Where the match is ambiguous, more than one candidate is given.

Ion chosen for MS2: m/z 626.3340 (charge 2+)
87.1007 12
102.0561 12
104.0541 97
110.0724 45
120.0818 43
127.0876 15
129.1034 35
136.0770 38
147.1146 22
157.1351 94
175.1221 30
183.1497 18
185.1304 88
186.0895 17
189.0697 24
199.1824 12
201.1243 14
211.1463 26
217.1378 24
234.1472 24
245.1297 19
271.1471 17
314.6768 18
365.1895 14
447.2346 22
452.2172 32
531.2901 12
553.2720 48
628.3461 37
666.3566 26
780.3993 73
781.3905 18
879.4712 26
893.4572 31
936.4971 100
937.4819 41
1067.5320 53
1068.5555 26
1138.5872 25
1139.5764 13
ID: LAMGVNLTSMSK
Match probability: 0.99
Lower-ranked matches: nothing close
PTMs: none
Molecular formula: C52H94N14O17S2
Theoretical neutral mass: 1250.6363 Da
Precursor error: +13.7 ppm
Intensity explained: 54%
Cleavages seen: 9 of 11
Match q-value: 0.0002
Protein: Proliferating cell nuclear antigen (PCNA, P12004)
Location: 66-77
Residues the ladder does not order: L1-A2, T8-S9
Assigned peaks:
87.1007 12 none
102.0561 12 none
104.0541 97 Imm-M
110.0724 45 none
120.0818 43 none
127.0876 15 none
129.1034 35 y1-H2O+
136.0770 38 none
147.1146 22 y1+
157.1351 94 a2+
175.1221 30 none
183.1497 18 none
185.1304 88 b2+
186.0895 17 none
189.0697 24 internal MG
199.1824 12 none
201.1243 14 none
211.1463 26 none
217.1378 24 none
234.1472 24 y2+
245.1297 19 none
271.1471 17 none
314.6768 18 none
365.1895 14 y3+
447.2346 22 none
452.2172 32 none
531.2901 12 none
553.2720 48 y5+
628.3461 37 none
666.3566 26 y6+
780.3993 73 y7+
781.3905 18 none
879.4712 26 y8+
893.4572 31 none
936.4971 100 y9+
937.4819 41 none
1067.5320 53 y10+
1068.5555 26 none
1138.5872 25 none
1139.5764 13 none

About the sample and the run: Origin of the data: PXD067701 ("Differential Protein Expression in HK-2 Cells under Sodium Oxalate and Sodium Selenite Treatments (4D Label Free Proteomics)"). Taxonomy: Homo sapiens. Sample conditions: strain: HK-2; material: cells. The proteins underwent trypsin digestion. Spectra were acquired by HCD fragmentation; the instrument was Q Exactive.